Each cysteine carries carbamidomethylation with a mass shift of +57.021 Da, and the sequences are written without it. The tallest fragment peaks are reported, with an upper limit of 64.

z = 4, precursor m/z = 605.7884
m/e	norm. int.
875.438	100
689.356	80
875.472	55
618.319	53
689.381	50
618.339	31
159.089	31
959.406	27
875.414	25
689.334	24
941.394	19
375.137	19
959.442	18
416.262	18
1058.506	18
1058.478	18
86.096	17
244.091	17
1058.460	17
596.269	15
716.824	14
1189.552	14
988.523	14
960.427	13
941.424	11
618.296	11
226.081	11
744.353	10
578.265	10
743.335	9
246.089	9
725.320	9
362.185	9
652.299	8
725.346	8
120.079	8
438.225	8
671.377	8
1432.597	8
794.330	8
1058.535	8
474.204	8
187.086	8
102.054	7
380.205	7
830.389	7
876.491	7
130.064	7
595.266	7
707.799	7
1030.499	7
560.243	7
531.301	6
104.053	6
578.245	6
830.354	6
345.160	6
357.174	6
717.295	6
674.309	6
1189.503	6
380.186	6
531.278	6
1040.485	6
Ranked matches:
1) ELHSEFSEVMNEIWASDQIR [0.99]
Molecular formula: C105H158N28O36S
Calculated monoisotopic mass: 2419.1114 Da
Error: +5.4 ppm
Matched intensity: 55%
Bond coverage: 12 of 19
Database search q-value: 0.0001
From protein: Trifunctional enzyme subunit alpha, mitochondrial (HADHA, P40939)
Position in protein: 67-86
Species: Homo sapiens
Precursor neutral mass: 2419.124 Da
Order taken from the database: E1-H3, S4-E5, N11-E12, S16-D17, Q18-R20
Peaks accounted for: 86.10: imm. L/I | 102.05: a1 | 104.05: imm. M | 120.08: imm. F | 226.08: internal-NE-H2O | 244.09: internal-NE | 246.09: internal-MN | 345.16: internal-VMN | 357.17: internal-NEI | 362.19: b3-H2O | 380.19: b3 | 416.26: y3 | 438.23: y7++ | 474.20: internal-EVMN | 578.27: b5-H2O | 595.27: b10++ | 596.27: b5 | 618.32: y5 | 689.36: y6 | 707.80: b12-H2O++ | 725.32: b6-H2O | 743.34: b6 | 830.35: b7 | 830.39: y14-H2O++ | 875.44: y7 | 941.39: b8-H2O | 959.41: b8 | 988.52: y8 | 1040.49: b9-H2O | 1058.46: b18-NH3++ | 1058.48: b9 | 1189.50: b10 | 1432.60: b12

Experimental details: The sample was prepared from Homo sapiens. Human dermal fibroblast proteome digested, analysed without prefractionation on a two-meter-long monolithic silica C18 capillary column coupled to a TripleTOF 5600; searched with ProteinPilot, X!Tandem and Comet at 1% FDR. The protease here was trypsin. The experiment used TripleTOF 5600 as its mass spectrometer.